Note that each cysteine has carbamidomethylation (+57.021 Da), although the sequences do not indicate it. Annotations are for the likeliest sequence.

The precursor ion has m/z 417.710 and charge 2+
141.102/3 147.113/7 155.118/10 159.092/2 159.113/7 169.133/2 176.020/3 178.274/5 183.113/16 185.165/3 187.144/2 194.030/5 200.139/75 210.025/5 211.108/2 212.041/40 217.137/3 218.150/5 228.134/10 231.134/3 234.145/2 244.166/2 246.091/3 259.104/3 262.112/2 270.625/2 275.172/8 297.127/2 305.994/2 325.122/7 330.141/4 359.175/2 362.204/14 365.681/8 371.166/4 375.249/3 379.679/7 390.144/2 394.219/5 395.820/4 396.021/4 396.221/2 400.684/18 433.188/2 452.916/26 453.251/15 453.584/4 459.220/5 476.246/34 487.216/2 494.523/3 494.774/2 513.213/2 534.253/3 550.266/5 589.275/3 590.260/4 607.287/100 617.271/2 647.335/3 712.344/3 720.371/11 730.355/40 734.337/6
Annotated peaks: 147.113 (y1) | 200.139 (a2) | 211.108 (b2-NH3) | 218.150 (y2) | 228.134 (b2) | 246.091 (int. MN) | 259.104 (int. NSG) | 275.172 (y3) | 330.141 (int. NSGA) | 359.175 (b3) | 362.204 (y4) | 390.144 (int. MNSG) | 459.220 (y5-NH3) | 476.246 (y5) | 589.275 (y6-H2O) | 590.260 (y6-NH3) | 607.287 (y6) | 617.271 (b6) | 720.371 (y7)
Ranking:
1. NLMNSGAK (99%)
Formula: C33H59N11O12S | Calculated monoisotopic mass: 833.4065 Da | Backbone bonds with an ion: 7 of 7 | Neutral mass: 833.405 Da | Residues the ladder does not order: none

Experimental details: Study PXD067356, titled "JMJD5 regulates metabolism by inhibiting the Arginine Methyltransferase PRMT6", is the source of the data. Organisms in this study: Homo sapiens and Mus musculus. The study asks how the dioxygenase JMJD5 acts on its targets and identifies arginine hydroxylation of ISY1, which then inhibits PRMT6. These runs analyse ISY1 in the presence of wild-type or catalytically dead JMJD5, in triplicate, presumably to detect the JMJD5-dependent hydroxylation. Recorded for this sample: genotype: JMJD5 wild type. The peptides come from proteins digested with trypsin. The fragmentation method was HCD, and the measurements were made on Orbitrap Fusion Lumos.